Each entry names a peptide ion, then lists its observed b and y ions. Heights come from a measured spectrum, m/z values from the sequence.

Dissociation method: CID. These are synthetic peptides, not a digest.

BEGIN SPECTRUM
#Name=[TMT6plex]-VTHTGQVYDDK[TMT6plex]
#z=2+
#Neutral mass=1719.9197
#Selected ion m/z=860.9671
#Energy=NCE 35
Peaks
491.3027 , 999 <y2>
376.2757 , 969 <y1>
1345.6586 , 639 <b10>
769.3929 , 609 <y4>
1053.5414 , 559 <y7>
1154.5891 , 450 <y8>
329.2386 , 410 <b1>
1230.6316 , 370 <b9>
430.2863 , 330 <b2>
567.3452 , 270 <b3>
952.5413 , 190 <b7>
668.3929 , 180 <b4>
1291.6479 , 150 <y9>
558.3060 , 140 <b8++>
853.4730 , 140 <b6>
1115.6046 , 140 <b8>
527.2744 , 130 <y7++>
615.8195 , 130 <b9++>
868.4614 , 100 <y5>
1392.6957 , 100 <y10>
498.7636 , 70 <y6++>
606.3297 , 70 <y3>
996.5200 , 70 <y6>
476.7743 , 60 <b7++>
725.4144 , 60 <b5>
646.3276 , 50 <y9++>
696.8515 , 40 <y10++>
577.7982 , 30 <y8++>
363.2108 , 10 <b5++>
END SPECTRUM

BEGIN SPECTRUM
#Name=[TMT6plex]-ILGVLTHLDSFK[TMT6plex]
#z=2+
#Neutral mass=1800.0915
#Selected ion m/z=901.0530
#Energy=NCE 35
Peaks
610.3762 , 999 <y3>
725.5123 , 785 <b5>
1191.7299 , 714 <b9>
1076.7029 , 585 <b8>
612.4282 , 514 <b4>
1189.6779 , 471 <y8>
975.5461 , 457 <y6>
838.4872 , 428 <y5>
826.5599 , 414 <b6>
376.2757 , 400 <y1>
1345.7677 , 400 <y10>
513.3598 , 342 <b3>
456.3383 , 314 <b2>
1458.8518 , 300 <y11>
343.2543 , 285 <b1>
729.9295 , 257 <y11++>
963.6189 , 185 <b7>
673.3875 , 157 <y10++>
523.3442 , 86 <y2>
1425.8303 , 86 <b11>
1288.7462 , 71 <y9>
713.4188 , 43 <b11++>
1278.7620 , 43 <b10>
595.3425 , 29 <y8++>
596.3686 , 29 <b9++>
639.8846 , 29 <b10++>
644.8768 , 29 <y9++>
482.3131 , 14 <b7++>
488.2767 , 14 <y6++>
538.8005 , 14 <y7++>
END SPECTRUM

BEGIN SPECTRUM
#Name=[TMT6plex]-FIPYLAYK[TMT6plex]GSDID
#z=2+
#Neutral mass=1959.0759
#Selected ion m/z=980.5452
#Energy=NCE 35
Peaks
857.4844 , 999 <b11++>
1470.7678 , 400 <y11>
914.0265 , 250 <b12++>
490.3227 , 240 <b2>
377.2386 , 150 <b1>
727.9442 , 120 <b8++>
863.5228 , 120 <b5>
1097.6233 , 120 <b7>
934.5599 , 90 <b6>
799.9709 , 80 <b10++>
750.4388 , 60 <b4>
1026.5305 , 50 <y7>
756.4550 , 40 <b9++>
1210.6517 , 40 <y9>
1583.8518 , 40 <y12>
587.3754 , 20 <b3>
735.8875 , 20 <y11++>
792.4296 , 20 <y12++>
687.3611 , 10 <y10++>
1373.7150 , 10 <y10>
END SPECTRUM

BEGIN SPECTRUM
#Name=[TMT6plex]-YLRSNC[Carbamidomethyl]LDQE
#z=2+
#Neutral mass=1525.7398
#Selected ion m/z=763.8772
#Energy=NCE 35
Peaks
626.3213 , 999 <b8++>
690.3506 , 70 <b9++>
393.2336 , 20 <b1>
506.3176 , 20 <b2>
512.2658 , 20 <b6++>
568.8078 , 20 <b7++>
1134.5208 , 20 <y9>
1251.6354 , 20 <b8>
662.4187 , 10 <b3>
1021.4367 , 10 <y8>
1136.6084 , 10 <b7>
END SPECTRUM

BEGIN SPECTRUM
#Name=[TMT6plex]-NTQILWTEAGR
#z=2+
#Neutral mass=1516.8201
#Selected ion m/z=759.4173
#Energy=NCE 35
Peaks
799.4875 , 999 <b5>
686.4034 , 839 <b4>
573.3194 , 699 <b3>
832.4312 , 619 <y7>
719.3471 , 480 <y6>
1174.6215 , 410 <y10>
303.1775 , 400 <y3>
985.5668 , 400 <b6>
945.5153 , 390 <y8>
1215.6571 , 320 <b8>
1073.5739 , 260 <y9>
344.2131 , 240 <b1>
533.2678 , 230 <y5>
445.2608 , 170 <b2>
1343.7157 , 170 <b10>
1086.6145 , 150 <b7>
1286.6942 , 80 <b9>
432.2201 , 60 <y4>
232.1404 , 20 <y2>
473.2613 , 20 <y8++>
360.1772 , 10 <y6++>
END SPECTRUM

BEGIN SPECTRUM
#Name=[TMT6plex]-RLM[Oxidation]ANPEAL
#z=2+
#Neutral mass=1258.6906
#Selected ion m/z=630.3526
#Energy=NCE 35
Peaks
564.8053 , 999 <b8++>
529.2867 , 818 <b7++>
831.4708 , 272 <b5>
429.2344 , 182 <y4>
416.2390 , 91 <b5++>
614.3144 , 91 <y6>
END SPECTRUM

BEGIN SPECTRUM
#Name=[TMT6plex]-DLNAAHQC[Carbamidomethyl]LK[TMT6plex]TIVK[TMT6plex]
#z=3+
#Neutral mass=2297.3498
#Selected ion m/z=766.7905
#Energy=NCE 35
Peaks
724.4572 , 999 <y8++>
714.3984 , 968 <b5>
805.4479 , 843 <b10++>
376.2757 , 749 <y1>
689.4759 , 687 <y4>
475.3441 , 656 <y2>
912.5137 , 656 <b12++>
977.5872 , 656 <y13++>
962.0480 , 593 <b13++>
660.4279 , 500 <y7++>
588.4282 , 437 <y3>
792.9866 , 437 <y9++>
643.3613 , 406 <b4>
345.1971 , 343 <b1>
864.0237 , 343 <y11++>
572.3242 , 312 <b3>
828.5052 , 312 <y10++>
921.0452 , 312 <y12++>
851.4573 , 281 <b6>
855.9717 , 281 <b11++>
523.8705 , 187 <y5++>
490.2616 , 156 <b7++>
580.4125 , 156 <y6++>
979.5159 , 156 <b7>
570.2769 , 125 <b8++>
1046.7338 , 125 <y5>
458.2812 , 94 <b2>
1159.8179 , 94 <y6>
1319.8485 , 94 <y7>
426.2323 , 62 <b6++>
626.8189 , 62 <b9++>
1252.6306 , 62 <b9>
1139.5465 , 31 <b8>
END SPECTRUM

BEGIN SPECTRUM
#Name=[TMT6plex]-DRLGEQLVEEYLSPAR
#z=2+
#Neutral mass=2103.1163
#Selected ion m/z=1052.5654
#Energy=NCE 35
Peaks
880.4705 , 999 <y15++>
881.4647 , 899 <b13++>
706.3882 , 370 <y6>
835.4308 , 320 <y7>
1269.7001 , 300 <b9>
1304.6844 , 290 <y11>
1398.7427 , 260 <b10>
800.4464 , 220 <b5>
1603.8326 , 190 <y14>
965.5096 , 120 <b15++>
699.8749 , 110 <b10++>
929.9910 , 100 <b14++>
964.4734 , 100 <y8>
1674.8900 , 100 <b12>
1761.9220 , 100 <b13>
1930.0120 , 100 <b15>
1490.7485 , 90 <y13>
837.9487 , 80 <b12++>
781.4066 , 70 <b11++>
1176.6259 , 70 <y10>
671.4038 , 60 <b4>
928.5049 , 60 <b6>
1140.6575 , 60 <b8>
343.2088 , 50 <y3>
501.2982 , 50 <b2>
1063.5419 , 50 <y9>
1561.8059 , 50 <b11>
345.1971 , 40 <b1>
635.3536 , 40 <b9++>
430.2408 , 30 <y4>
543.3250 , 30 <y5>
1433.7271 , 30 <y12>
1759.9337 , 30 <y15>
570.8323 , 20 <b8++>
614.3823 , 10 <b3>
717.3672 , 10 <y12++>
1041.5890 , 10 <b7>
1858.9749 , 10 <b14>
END SPECTRUM

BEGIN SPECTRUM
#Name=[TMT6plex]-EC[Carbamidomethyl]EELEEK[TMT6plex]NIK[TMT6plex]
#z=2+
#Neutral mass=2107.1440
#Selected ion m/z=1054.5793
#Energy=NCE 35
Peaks
960.6606 , 999 <y4>
1019.4553 , 859 <b6>
875.4765 , 829 <y10++>
1148.4979 , 739 <b7>
1732.8828 , 729 <b10>
810.4030 , 719 <b9++>
866.9450 , 689 <b10++>
1089.7032 , 589 <y5>
777.3286 , 539 <b4>
1331.8298 , 509 <y7>
890.4127 , 500 <b5>
1619.7987 , 450 <b9>
1218.7458 , 430 <y6>
1505.7557 , 400 <b8>
376.2757 , 360 <y1>
1460.8724 , 360 <y8>
648.2861 , 330 <b3>
603.4027 , 250 <y3>
1749.9457 , 240 <y10>
666.4186 , 220 <y7++>
730.9399 , 220 <y8++>
489.3598 , 160 <y2>
519.2435 , 160 <b2>
1589.9150 , 130 <y9>
753.3815 , 120 <b8++>
795.4612 , 110 <y9++>
359.2128 , 100 <b1>
545.3552 , 90 <y5++>
609.8765 , 30 <y6++>
END SPECTRUM

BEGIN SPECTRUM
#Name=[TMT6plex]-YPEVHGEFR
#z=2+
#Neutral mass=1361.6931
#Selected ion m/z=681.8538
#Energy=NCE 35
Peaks
970.4741 , 999 <y8>
393.2336 , 390 <b1>
1041.5203 , 340 <b7>
322.1874 , 300 <y2>
619.3289 , 240 <b3>
744.3787 , 220 <y6>
521.2638 , 140 <b7++>
718.3973 , 120 <b4>
594.7980 , 110 <b8++>
645.3104 , 110 <y5>
855.4562 , 90 <b5>
1188.5887 , 70 <b8>
508.2514 , 60 <y4>
428.2318 , 50 <b5++>
485.7407 , 40 <y8++>
912.4777 , 40 <b6>
323.1588 , 30 <y5++>
456.7425 , 30 <b6++>
873.4213 , 30 <y7>
490.2863 , 20 <b2>
END SPECTRUM

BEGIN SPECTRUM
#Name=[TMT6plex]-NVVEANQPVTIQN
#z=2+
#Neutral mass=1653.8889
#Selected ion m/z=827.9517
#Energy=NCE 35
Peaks
984.5109 , 999 <y9>
671.3723 , 840 <y6>
1180.6523 , 491 <b9>
1394.7841 , 380 <b11>
799.4308 , 285 <y7>
856.4726 , 238 <b6>
475.2511 , 222 <y4>
542.3500 , 206 <b3>
1113.5535 , 174 <y10>
742.4297 , 159 <b5>
1281.7001 , 159 <b10>
261.1194 , 79 <y2>
443.2816 , 63 <b2>
913.4738 , 32 <y8>
1311.6903 , 32 <y12>
1522.8427 , 16 <b12>
END SPECTRUM

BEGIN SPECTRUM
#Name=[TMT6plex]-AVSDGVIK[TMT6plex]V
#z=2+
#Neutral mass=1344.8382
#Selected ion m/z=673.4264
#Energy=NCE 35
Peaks
602.3347 , 999 <b4>
744.5181 , 909 <y5>
614.8869 , 460 <b8++>
946.5771 , 220 <y7>
301.2073 , 190 <b1>
400.2757 , 150 <b2>
475.3441 , 130 <y2>
588.4282 , 120 <y3>
1045.6455 , 110 <y8>
758.4246 , 90 <b6>
859.5450 , 80 <y6>
871.5087 , 80 <b7>
487.3078 , 60 <b3>
659.3562 , 30 <b5>
687.4966 , 20 <y4>
END SPECTRUM